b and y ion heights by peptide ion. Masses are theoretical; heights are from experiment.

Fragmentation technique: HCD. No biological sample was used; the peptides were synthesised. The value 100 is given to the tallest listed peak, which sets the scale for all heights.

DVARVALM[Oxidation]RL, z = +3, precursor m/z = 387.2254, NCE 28
132.102	4	y1
215.103	7	b2
221.624	1	b4(2+)
274.665	1	y4(2+)
288.203	1	y2
306.677	1	b6(2+)
310.183	1	y5(2+)
435.238	10	y3
437.768	4	y7(2+)
442.241	4	b4
473.287	100	y8(2+)
522.821	5	y9(2+)
541.309	3	b5
548.323	8	y4
612.346	4	b6
619.360	4	y5
718.428	2	y6

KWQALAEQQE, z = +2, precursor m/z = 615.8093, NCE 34
148.060	79	y1
276.119	56	y2
314.184	18	b5(2+)
315.182	21	b2
349.703	8	b6(2+)
404.178	12	y3
414.224	7	b7(2+)
443.240	44	b3
514.277	49	b4
533.220	4	y4
627.361	100	b5
698.398	96	b6
827.441	63	b7
955.500	35	b8
1083.558	3	b9

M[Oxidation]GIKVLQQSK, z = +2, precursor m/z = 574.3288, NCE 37
147.113	43	y1
205.064	63	b2
234.145	79	y2
318.148	94	b3
329.701	2	b6(2+)
362.203	32	y3
393.731	7	b7(2+)
415.758	30	y7(2+)
446.243	7	b4
490.262	29	y4
500.811	20	y9(2+)
545.312	24	b5
603.346	92	y5
658.396	24	b6
702.414	100	y6
786.454	21	b7
830.509	86	y7
914.513	5	b8
943.594	10	y8
1000.615	9	y9

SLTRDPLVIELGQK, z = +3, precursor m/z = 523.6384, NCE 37
147.113	24	y1
201.123	15	b2
275.171	13	y2
287.153	9	b5(2+)
302.171	1	b3
332.193	58	y3
335.680	9	b6(2+)
344.205	3	y6(2+)
392.222	3	b7(2+)
441.756	2	b8(2+)
445.277	70	y4
458.272	12	b4
573.299	53	b5
574.320	77	y5
634.372	1	y11(2+)
670.352	47	b6
684.896	14	y12(2+)
687.404	75	y6
741.438	1	y13(2+)
783.436	100	b7
786.472	46	y7
882.504	42	b8
899.556	3	y8
995.588	2	b9
996.609	3	y9
1111.636	1	y10
1124.631	2	b10

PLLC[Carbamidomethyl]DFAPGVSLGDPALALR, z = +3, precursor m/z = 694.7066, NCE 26
175.119	3	y1
211.144	4	b2
288.203	2	y2
320.711	19	y6(2+)
324.228	3	b3
359.240	6	y3
378.224	2	y7(2+)
463.277	4	y9(2+)
472.324	4	y4
484.259	4	b4
506.793	6	y10(2+)
543.361	3	y5
599.286	5	b5
633.364	26	y13(2+)
640.414	54	y6
746.354	10	b6
755.441	20	y7
812.462	100	y8
817.391	60	b7
925.547	15	y9
971.466	21	b9
1012.579	23	y10
1070.534	12	b10
1157.566	12	b11
1168.668	3	y12
1442.698	3	b14

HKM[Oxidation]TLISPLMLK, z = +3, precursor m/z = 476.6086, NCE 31
147.113	28	y1
257.626	2	b4(2+)
260.197	15	y2
266.161	9	b2
301.191	34	y5(2+)
314.168	20	b5(2+)
344.707	14	y6(2+)
370.710	6	b6(2+)
391.237	33	y3
413.197	6	b3
462.752	9	b8(2+)
504.321	16	y4
514.244	8	b4
601.374	87	y5
627.328	28	b5
688.406	100	y6
740.412	7	b6
801.490	52	y7
827.444	2	b7

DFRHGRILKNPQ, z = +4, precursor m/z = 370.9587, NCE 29
147.076	36	y1
210.106	3	b3(2+)
244.129	61	y2
257.133	1	b6(3+)
263.103	1	b2
278.635	8	b4(2+)
294.828	3	b7(3+)
332.523	4	b8(3+)
354.877	10	y9(3+)
375.221	34	b9(3+)
385.196	8	b6(2+)
406.911	25	y10(3+)
413.235	90	b10(3+)
419.204	7	b3
441.738	6	b7(2+)
445.586	19	b11(3+)
455.934	27	y11(3+)
463.283	31	y8(2+)
486.267	3	y4
498.280	30	b8(2+)
531.812	9	y9(2+)
562.328	100	b9(2+)
619.349	42	b10(2+)

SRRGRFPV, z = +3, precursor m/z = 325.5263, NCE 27
118.086	4	y1
200.624	17	b3(2+)
215.139	100	y2
244.140	5	b2
307.186	25	b5(2+)
362.207	10	y3
366.219	17	y6(2+)
380.720	11	b6(2+)
429.246	8	b7(2+)
575.330	13	y5

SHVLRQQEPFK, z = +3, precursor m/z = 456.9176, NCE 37
147.113	33	y1
225.098	100	b2
294.181	14	y2
297.180	3	b5(2+)
324.167	24	b3
361.209	4	b6(2+)
391.234	20	y3
425.238	23	b7(2+)
437.251	3	b4
466.751	3	y7(2+)
489.759	19	b8(2+)
520.277	1	y4
523.293	7	y8(2+)
538.286	2	b9(2+)
572.827	17	y9(2+)
593.352	3	b5
641.357	1	y10(2+)
648.335	1	y5
721.410	3	b6
776.394	1	y6
849.469	4	b7
932.495	1	y7
978.512	10	b8
1045.579	1	y8

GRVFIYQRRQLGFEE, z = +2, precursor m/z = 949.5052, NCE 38
148.060	13	y1
214.130	82	b2
313.198	12	b3
460.267	27	b4
510.791	19	b8(2+)
573.351	35	b5
588.841	39	b9(2+)
652.870	13	b10(2+)
709.412	14	b11(2+)
736.414	26	b6
811.457	45	b13(2+)
864.473	71	b7
875.979	100	b14(2+)
878.437	42	y7
1020.574	21	b8

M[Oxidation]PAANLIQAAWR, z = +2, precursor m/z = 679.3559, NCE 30
175.119	16	y1
245.095	47	b2
316.133	32	b3
361.198	12	y2
387.170	19	b4
432.235	15	y3
501.213	8	b5
503.272	27	y4
605.838	24	y11(2+)
614.297	14	b6
631.331	59	y5
727.381	5	b7
744.415	80	y6
857.499	42	y7
971.542	80	y8
1042.579	100	y9
1113.616	47	y10
1210.669	18	y11